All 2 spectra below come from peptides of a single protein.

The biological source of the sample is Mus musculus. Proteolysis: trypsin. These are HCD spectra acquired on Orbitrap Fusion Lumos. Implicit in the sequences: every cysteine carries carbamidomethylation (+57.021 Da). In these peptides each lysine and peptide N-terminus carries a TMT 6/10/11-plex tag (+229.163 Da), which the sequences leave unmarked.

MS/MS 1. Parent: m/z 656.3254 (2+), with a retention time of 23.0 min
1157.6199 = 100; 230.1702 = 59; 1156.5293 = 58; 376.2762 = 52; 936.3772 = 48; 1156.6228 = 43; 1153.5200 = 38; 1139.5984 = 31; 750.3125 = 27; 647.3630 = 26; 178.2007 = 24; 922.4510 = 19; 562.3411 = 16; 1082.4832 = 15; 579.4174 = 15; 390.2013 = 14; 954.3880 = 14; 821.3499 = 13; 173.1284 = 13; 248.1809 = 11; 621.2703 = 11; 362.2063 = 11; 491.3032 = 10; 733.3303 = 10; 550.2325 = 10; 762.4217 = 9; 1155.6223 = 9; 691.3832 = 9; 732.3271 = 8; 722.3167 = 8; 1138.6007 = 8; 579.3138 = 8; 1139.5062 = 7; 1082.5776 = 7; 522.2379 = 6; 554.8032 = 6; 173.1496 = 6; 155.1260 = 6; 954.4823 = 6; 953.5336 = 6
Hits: {"CCAEADK": 0.99}
Ion assignments: 376.2762 is y1 +K; 491.3032 is y2 +D; 562.3411 is y3 +A; 691.3832 is y4 +E; 762.4217 is y5 +A; 922.4510 is y6 +C; 390.2013 is b1 +C; 550.2325 is b2 +C; 621.2703 is b3 +A; 750.3125 is b4 +E; 821.3499 is b5 +A; 936.3772 is b6 +D; 362.2063 is a1; 522.2379 is a2; 722.3167 is a4; 230.1702 is tag ion

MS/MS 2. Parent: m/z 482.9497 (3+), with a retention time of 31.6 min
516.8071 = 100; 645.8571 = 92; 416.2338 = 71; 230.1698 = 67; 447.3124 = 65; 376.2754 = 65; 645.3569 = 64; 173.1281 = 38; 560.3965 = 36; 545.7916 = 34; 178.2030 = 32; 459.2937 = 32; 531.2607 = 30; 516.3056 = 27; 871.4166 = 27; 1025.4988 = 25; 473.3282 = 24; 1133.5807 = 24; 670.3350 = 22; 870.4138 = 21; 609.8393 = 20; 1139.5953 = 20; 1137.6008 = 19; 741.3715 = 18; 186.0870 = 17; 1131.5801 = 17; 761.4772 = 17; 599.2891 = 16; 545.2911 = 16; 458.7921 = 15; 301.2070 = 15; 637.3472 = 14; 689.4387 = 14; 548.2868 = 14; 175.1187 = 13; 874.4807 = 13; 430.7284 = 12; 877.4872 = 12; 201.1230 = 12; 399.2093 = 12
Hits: {"ADDRAELAK": 0.99}
Ion assignments: 376.2754 is y1 +K; 447.3124 is y2 +A; 560.3965 is y3 +L; 689.4387 is y4 +E; 458.7921 is y6(2+) +RA; 516.3056 is y7(2+) +D; 301.2070 is b1 +A; 416.2338 is b2 +D; 531.2607 is b3 +D; 670.3350 is b4-NH3; 741.3715 is b5-NH3; 870.4138 is b6-NH3; 230.1698 is tag ion

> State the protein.
Albumin (Alb, P07724).

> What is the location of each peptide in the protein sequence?
CCAEADK (192-198), ADDRAELAK (278-286).

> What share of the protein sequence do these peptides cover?
16/608 residues (3%).